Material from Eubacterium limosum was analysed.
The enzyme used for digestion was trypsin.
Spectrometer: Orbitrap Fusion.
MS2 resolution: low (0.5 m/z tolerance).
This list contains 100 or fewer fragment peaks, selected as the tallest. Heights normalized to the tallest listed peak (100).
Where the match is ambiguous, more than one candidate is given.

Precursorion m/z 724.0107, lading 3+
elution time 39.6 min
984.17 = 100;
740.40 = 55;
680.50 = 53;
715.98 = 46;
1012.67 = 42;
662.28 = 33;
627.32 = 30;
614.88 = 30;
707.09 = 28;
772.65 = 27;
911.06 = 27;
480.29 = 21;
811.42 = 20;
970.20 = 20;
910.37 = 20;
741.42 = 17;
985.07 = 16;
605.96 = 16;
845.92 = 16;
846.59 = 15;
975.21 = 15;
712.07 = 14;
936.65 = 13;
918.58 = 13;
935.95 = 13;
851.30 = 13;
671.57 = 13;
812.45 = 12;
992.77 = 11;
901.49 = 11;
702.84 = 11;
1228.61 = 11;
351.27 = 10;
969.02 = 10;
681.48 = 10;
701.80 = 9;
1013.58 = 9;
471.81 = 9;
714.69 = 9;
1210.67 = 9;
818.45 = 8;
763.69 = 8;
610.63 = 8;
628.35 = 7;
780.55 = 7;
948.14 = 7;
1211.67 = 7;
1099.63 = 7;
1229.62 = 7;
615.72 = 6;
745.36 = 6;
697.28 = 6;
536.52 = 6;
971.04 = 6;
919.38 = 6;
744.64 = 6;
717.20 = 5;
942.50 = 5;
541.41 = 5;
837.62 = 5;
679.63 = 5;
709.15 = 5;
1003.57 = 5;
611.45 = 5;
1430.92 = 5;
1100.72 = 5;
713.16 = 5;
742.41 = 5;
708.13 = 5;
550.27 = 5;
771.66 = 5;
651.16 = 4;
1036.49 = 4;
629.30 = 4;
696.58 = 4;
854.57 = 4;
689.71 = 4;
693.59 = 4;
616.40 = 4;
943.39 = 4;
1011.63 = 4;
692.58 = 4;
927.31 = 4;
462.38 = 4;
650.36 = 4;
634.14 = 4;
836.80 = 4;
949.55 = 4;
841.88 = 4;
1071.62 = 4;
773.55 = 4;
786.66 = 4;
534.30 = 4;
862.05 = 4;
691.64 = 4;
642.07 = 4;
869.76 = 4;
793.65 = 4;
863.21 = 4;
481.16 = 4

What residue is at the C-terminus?
That is lysine (K).

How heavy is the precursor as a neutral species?
The value is 2169.010 Da, the product of (m/z − 1.00728) and 3.

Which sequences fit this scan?
ETYALAHELAEMALM(ox)EFGK (secure)

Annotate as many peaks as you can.
351.27 y3
480.29 y4
627.32 y5
740.40 y6
811.42 y7
942.50 y8
471.81 y8++
1071.62 y9
536.52 y9++
1099.63 b10
1228.61 b11
614.88 b11++
680.50 b12++
715.98 b13++
772.65 b14++
845.92 b15++
910.37 b16++
984.17 b17++
1012.67 b18++
1210.67 b11-H2O
605.96 b11-H2O++
671.57 b12-H2O++
707.09 b13-H2O++
901.49 b16-H2O++
975.21 b17-H2O++
481.16 y4 isotope
741.42 y6 isotope
812.45 y7 isotope
1100.72 b10 isotope
1211.67 b11-H2O isotope
1229.62 b11 isotope

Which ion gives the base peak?
Assignment for m/z 984.17: b17++, i.e. the first 17 residues (ETYALAHELAEMALMEF), charge 2+.

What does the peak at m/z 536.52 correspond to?
The signal at m/z 536.52 corresponds to y9++, namely the last 9 residues (EMALMEFGK), charge 2+.

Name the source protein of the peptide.
Carbon monoxide dehydrogenase (cooS, A0AAC9W304), residues 137 to 155 (not unique: other genes encoding it, 1).